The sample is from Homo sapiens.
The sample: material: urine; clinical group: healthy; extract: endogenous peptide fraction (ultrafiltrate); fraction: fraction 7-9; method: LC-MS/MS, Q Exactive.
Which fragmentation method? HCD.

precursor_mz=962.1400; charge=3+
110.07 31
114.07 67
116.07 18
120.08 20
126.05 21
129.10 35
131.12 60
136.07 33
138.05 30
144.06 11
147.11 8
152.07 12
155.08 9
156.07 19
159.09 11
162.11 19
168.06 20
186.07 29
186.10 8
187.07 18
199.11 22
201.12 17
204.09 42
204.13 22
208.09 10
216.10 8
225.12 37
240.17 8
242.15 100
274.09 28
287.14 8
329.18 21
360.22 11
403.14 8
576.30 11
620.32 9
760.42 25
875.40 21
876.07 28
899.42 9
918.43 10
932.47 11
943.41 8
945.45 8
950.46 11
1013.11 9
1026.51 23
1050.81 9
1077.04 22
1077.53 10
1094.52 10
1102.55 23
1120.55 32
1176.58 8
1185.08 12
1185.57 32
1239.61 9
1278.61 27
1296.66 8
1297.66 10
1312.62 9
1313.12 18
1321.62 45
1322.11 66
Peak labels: 110.07 is Imm-H | 129.10 is y(1)-H2O | 147.11 is y(1) | 204.13 is y(2) | 225.12 is b(2)-NH3 | 242.15 is b(2) | 329.18 is b(3) | 360.22 is y(4) | 403.14 is SGEE internal | 576.30 is y(6) | 620.32 is y(13)^2+ | 760.42 is y(8) | 932.47 is y(10) | 1026.51 is y(22)^2+ | 1077.04 is y(23)^2+ | 1120.55 is y(24)^2+ | 1185.08 is y(25)^2+ | 1296.66 is y(14) | 1297.66 is y(14) iso1 | 1312.62 is y(28)-H2O^2+ | 1313.12 is y(28)-NH3^2+ | 1321.62 is y(28)^2+
Plausible peptides:
- LQSGEESTGTNIGEALGHGLGDALSEGVGK as its M+1 isotope	0.90
Modified residues: none; Elemental formula: C119H195N35O48; Monoisotopic mass: 2882.3894 Da; Backbone bonds with an ion: 14 of 29; From protein: Dermokine (DMKN, Q6E0U4); Protein positions: 24-53; Neutral mass: 2883.398 Da (M+1 peak); Order not fixed by the main ion series: L1-Q2, G4-E5, G9-L16, H18-L20, G21-D22, A23-L24, S25-E26, G27-V28